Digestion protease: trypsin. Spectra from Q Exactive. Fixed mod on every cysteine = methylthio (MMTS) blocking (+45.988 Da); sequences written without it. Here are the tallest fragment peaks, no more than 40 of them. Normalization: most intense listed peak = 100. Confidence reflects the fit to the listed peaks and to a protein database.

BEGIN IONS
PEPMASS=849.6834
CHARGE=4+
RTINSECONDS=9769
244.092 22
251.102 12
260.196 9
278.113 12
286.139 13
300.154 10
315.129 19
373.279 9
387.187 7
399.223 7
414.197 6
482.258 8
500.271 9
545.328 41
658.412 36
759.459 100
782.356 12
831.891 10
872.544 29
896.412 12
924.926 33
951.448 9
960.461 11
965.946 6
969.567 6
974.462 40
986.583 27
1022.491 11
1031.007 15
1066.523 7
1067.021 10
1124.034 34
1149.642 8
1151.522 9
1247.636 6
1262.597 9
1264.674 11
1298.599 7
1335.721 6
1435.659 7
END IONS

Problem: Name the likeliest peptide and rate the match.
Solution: NEAVDATHLAEFHQVEGVLADYNITLGDLIK (0.99)

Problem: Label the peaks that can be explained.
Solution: b2 = 244.092, y2 = 260.196, internal YN = 278.113, internal AVD = 286.139, internal EAV = 300.154, b3 = 315.129, y3 = 373.279, internal VDAT = 387.187, internal EGVL = 399.223, b4 = 414.197, y5 = 545.328, y6 = 658.412, y7 = 759.459, b14++ = 782.356, b15++ = 831.891, y8 = 872.544, b16++ = 896.412, b17++ = 924.926, b9 = 951.448, b18-NH3++ = 965.946, y9-NH3 = 969.567, b18++ = 974.462, y9 = 986.583, b10 = 1022.491, b19++ = 1031.007, b20++ = 1066.523, b20++ M+1 = 1067.021, b21++ = 1124.034, y10 = 1149.642, b11 = 1151.522, y11-NH3 = 1247.636, b23++ = 1262.597, y11 = 1264.674, b12 = 1298.599, y12 = 1335.721, b13 = 1435.659

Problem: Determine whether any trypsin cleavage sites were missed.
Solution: No site was missed.

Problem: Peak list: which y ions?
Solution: y2, y3, y5, y6, y7, y8, y9, y10, y11 and y12.

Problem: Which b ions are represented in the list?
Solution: b2, b3, b4, b9, b10, b11, b12, b13, b14, b15, b16, b17, b18, b19, b20, b21 and b23.